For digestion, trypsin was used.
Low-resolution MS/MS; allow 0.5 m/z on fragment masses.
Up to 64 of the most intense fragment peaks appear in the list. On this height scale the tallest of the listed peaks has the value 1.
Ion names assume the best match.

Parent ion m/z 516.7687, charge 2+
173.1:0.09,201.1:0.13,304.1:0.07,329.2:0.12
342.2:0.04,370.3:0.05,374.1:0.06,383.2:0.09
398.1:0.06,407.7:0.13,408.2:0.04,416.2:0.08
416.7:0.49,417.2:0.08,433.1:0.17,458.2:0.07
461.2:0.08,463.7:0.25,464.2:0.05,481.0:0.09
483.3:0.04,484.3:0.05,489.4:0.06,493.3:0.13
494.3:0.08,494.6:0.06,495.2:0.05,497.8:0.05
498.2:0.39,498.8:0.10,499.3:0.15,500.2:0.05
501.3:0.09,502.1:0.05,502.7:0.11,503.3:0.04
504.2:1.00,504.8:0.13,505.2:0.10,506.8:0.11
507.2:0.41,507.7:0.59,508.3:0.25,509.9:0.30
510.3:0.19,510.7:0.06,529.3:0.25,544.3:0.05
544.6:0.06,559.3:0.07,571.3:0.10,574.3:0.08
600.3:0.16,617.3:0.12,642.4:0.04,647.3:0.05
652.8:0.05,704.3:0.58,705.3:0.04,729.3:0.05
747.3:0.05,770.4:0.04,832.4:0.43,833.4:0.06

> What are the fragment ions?
mz,ion
304.1,y2
433.1,y3
504.2,y4
617.3,y5
704.3,y6
832.4,y7
416.7,y7 2+
201.1,b2
329.2,b3
529.3,b5
600.3,b6
729.3,b7
398.1,b4-H2O
173.1,a2
501.3,a5
507.7,parent-H2O 2+
705.3,y6 M+1
833.4,y7 M+1

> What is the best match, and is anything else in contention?
SLQSIAEER
Confidence in the match: 0.99

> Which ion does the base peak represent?
m/z: 504.2 | Ion: y4 | Description: the last 4 residues (AEER), charge 1+

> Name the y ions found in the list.
y2, y3, y4, y5, y6 and y7.

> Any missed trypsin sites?
Zero missed sites.

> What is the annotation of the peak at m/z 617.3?
Assignment for m/z 617.3: y5, i.e. the last 5 residues (IAEER), charge 1+.